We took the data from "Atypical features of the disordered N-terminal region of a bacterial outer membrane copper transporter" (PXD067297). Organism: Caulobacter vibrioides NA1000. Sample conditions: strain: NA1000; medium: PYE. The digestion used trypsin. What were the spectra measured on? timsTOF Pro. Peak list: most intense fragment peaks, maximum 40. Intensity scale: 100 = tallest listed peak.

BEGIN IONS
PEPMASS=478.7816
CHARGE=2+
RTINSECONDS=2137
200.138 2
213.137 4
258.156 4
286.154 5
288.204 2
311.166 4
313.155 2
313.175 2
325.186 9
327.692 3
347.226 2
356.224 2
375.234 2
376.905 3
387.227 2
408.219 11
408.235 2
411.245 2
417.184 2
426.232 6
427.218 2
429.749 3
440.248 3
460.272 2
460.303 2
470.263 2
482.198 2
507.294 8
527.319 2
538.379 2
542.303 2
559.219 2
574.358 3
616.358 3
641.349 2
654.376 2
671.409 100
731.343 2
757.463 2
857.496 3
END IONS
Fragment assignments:
ion	m/z
y3	347.226
y5	574.358
y6	671.409
y7	857.496
b2	286.154
y6-NH3	654.376
y6-NH3^2	327.692
a2	258.156
precursor-NH3^2	470.263
internal PNI	325.186
internal PNIT	426.232
Possible peptides: {"VWPNITVK": 0.95}
Modified residues: none | Monoisotopic mass: 955.5491 Da | Error: -0.5 ppm | Intensity explained: 64% | Protein's organism: Caulobacter vibrioides